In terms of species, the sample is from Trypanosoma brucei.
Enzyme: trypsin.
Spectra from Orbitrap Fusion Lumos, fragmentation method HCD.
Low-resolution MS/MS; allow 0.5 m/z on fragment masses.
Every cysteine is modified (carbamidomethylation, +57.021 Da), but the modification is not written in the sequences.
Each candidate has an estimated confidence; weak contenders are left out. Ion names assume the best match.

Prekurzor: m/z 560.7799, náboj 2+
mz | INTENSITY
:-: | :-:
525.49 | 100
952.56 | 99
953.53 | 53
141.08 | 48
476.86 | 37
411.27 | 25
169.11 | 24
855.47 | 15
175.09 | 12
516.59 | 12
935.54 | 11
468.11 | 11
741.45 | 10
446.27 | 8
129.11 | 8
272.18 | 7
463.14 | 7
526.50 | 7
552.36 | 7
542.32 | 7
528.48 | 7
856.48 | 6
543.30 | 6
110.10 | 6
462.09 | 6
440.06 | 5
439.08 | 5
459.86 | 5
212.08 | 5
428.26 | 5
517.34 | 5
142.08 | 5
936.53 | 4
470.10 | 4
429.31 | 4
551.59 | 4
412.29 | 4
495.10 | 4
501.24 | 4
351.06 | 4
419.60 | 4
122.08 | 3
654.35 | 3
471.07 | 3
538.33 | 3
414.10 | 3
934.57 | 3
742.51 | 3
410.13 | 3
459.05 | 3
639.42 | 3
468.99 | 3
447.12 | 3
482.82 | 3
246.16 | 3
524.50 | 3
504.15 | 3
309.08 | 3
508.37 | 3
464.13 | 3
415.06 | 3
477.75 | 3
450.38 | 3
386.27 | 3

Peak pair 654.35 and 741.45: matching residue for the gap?
The separation is 87.10, consistent with serine (S) at residue mass 87.03.

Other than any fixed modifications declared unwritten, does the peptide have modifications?
Modifications to report: none.

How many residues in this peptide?
Residues: 10.

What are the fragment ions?
175.09 [y(1)] | 411.27 [y(3)] | 654.35 [y(5)] | 741.45 [y(6)] | 855.47 [y(7)] | 428.26 [y(7)++] | 952.56 [y(8)] | 476.86 [y(8)++] | 525.49 [y(9)++] | 169.11 [b(2)] | 508.37 [y(4)-H2O] | 934.57 [y(8)-H2O] | 935.54 [y(8)-NH3] | 516.59 [y(9)-H2O++] | 141.08 [a(2)] | 110.10 [imm H] | 412.29 [y(3) isotope] | 742.51 [y(6) isotope] | 856.48 [y(7) isotope] | 936.53 [y(8)-NH3 isotope] | 953.53 [y(8) isotope]

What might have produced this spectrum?
APPNSQDHVR
Chance of being right: 0.99